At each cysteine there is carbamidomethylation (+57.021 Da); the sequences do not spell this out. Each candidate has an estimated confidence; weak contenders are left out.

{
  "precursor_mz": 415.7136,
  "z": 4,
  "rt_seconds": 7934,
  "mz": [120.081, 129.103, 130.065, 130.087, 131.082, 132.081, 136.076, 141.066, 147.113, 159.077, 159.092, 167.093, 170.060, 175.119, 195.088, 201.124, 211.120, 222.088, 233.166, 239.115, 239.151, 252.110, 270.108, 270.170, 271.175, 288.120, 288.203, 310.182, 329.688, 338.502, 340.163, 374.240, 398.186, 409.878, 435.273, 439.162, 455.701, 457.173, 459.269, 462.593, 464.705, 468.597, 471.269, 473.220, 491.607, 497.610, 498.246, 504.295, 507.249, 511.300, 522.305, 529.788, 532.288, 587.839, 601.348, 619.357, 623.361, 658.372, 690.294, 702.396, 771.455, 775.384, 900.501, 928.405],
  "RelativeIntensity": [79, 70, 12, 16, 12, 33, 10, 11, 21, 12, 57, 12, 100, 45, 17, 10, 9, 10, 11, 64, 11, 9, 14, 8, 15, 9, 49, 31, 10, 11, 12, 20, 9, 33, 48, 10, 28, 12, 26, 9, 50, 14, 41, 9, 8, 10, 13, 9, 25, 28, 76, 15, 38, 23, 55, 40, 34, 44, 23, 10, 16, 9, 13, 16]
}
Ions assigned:
175.119: y1
288.203: y2
435.273: y3
522.305: y4
619.357: y5
310.182: y5^2
239.115: b2
340.163: b3
928.405: b8
464.705: b8^2
271.175: y2-NH3
504.295: y4-H2O
601.348: y5-H2O
398.186: b7-H2O^2
455.701: b8-H2O^2
211.120: a2
120.081: immonium F
Call: THTTKEDDIPSFIR - 0.99
Elemental formula: C72H114N20O25 | Theoretical neutral mass: 1658.8264 Da | Mass error: -0.7 ppm | Intensity explained: 40% | Backbone bonds with an ion: 8 of 13 | Order not shown by the fragments: T1-H2, T4-D8

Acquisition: This one is from Staphylococcus aureus. Sample conditions: material: cytoplasmic proteins; method: label-free nanoLC-MS/MS. enzyme=trypsin.